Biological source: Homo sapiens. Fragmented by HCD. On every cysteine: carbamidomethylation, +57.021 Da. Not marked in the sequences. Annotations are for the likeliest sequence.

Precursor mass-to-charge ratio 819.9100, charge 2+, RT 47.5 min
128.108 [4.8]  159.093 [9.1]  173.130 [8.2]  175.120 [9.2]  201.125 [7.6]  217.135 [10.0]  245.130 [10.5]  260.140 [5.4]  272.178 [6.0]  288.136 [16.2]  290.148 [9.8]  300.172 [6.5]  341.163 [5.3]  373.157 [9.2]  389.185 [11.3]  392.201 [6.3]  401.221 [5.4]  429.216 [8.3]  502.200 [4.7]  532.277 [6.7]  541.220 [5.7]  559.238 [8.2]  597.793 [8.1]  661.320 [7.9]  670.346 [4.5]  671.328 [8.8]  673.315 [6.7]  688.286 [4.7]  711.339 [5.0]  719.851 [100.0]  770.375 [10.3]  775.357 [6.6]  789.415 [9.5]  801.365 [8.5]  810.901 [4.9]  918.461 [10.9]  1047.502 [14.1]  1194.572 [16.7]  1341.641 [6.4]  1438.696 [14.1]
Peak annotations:
  175.120 y1+ +R
  290.148 y2+ +D
  532.277 y4+ +IE
  661.320 y5+ +E
  789.415 y6+ +K
  918.461 y7+ +E
  1047.502 y8+ +E
  1194.572 y9+ +F
  597.793 y9++
  1341.641 y10+ +F
  671.328 y10++
  1438.696 y11+ +P
  719.851 y11++
  770.375 y12++ +T
  201.125 b2+ +VT
  711.339 y11-NH3++
  173.130 a2+
  810.901 p-H2O++
  217.135 PF-CO internal
  245.130 PF internal
  392.201 PFF internal
Sequences that fit:
1. VTPFFEEKEIEDR, probability 99%
Modifications: none; Formula: C74H111N17O25; Precursor mass error: +7.2 ppm; Matched intensity: 68%; Backbone bonds with an ion: 11 of 12; Protein match: Dedicator of cytokinesis protein 10 (DOCK10, Q96BY6); Taxon: Homo sapiens; Residues whose order the peaks leave open: I10-E11